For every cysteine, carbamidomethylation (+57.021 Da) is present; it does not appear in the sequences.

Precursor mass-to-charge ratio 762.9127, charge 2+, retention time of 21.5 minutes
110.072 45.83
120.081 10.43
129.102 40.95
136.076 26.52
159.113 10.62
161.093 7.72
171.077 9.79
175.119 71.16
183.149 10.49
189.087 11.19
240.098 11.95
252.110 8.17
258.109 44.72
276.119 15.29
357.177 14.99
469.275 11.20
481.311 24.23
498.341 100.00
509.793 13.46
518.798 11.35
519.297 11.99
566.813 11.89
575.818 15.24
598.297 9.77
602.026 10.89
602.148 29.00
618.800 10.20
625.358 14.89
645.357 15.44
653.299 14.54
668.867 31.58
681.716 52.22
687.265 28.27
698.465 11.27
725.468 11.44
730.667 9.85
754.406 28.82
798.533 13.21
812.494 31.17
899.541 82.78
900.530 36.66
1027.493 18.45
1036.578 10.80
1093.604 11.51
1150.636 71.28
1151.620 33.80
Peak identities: 175.119 = y1+ +R; 498.341 = y4+ +PLL; 725.468 = y6+ +QV; 812.494 = y7+ +S; 899.541 = y8+ +S; 1036.578 = y9+ +H; 518.798 = y9++; 1093.604 = y10+ +G; 1150.636 = y11+ +G; 575.818 = y11++; 625.358 = y12++ +V; 668.867 = y13++ +S; 189.087 = b2+ +TS; 276.119 = b3+ +S; 1027.493 = b11+; 481.311 = y4-NH3+; 509.793 = y9-H2O++; 566.813 = y11-H2O++; 171.077 = b2-H2O+; 258.109 = b3-H2O+; 357.177 = b4-H2O+; 161.093 = a2+; 754.406 = parent-NH3++; 252.110 = GGH internal; 110.072 = imm(H); 519.297 = y9++ isotope
Interpretation: TSSVGGHSSQVPLLR
Assignment confidence: 0.99
Mass error: +3.4 ppm; Share of listed intensity explained: 65%; From protein: Lipolysis-stimulated lipoprotein receptor (Lsr, Q99KG5); Species: Mus musculus; Residues whose order the peaks leave open: T1-S2, Q10-V11, P12-L14

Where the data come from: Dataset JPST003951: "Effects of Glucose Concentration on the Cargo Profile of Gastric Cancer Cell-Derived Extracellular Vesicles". The biological material was derived from Mus musculus. Recorded for this sample: strain: GAN-KP gastric cancer cells; material: extracellular vesicles from conditioned medium. Digestion enzyme: trypsin. Data were collected on Q Exactive.